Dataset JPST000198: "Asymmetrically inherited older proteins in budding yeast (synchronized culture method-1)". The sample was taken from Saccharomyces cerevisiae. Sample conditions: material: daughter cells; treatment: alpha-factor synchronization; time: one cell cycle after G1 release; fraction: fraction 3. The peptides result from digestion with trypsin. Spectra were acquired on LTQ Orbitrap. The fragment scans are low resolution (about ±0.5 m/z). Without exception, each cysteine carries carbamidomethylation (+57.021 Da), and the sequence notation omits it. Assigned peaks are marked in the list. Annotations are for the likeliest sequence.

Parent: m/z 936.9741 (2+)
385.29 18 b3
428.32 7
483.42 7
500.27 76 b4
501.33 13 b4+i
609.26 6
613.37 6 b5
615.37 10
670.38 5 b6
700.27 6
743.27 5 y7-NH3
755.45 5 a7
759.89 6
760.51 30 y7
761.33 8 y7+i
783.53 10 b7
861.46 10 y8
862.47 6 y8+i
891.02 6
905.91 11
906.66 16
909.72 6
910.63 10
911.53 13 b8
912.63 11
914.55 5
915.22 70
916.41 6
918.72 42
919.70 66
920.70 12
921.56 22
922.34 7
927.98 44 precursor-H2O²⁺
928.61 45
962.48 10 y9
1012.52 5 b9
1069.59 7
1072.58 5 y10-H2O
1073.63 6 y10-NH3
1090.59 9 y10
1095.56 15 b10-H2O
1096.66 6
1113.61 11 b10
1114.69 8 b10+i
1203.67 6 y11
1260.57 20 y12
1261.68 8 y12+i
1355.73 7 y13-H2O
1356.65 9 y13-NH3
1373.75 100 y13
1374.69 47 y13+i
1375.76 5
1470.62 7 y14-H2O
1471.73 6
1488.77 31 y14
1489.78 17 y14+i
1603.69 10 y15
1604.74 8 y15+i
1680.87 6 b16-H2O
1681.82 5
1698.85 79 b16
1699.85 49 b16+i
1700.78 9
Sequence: LRDDLGLQTTPSQASDR
Conf.: 0.99
Also possible: none found
Calculated monoisotopic mass: 1871.9337 Da; Precursor error: -0.0 ppm; Bonds covered: 10 of 16; From protein: Inclusion body clearance protein IML2 (IML2, P47031); Organism: Saccharomyces cerevisiae; Neutral mass: 1871.934 Da; Stretches of unproven order: L1-R2, P11-D16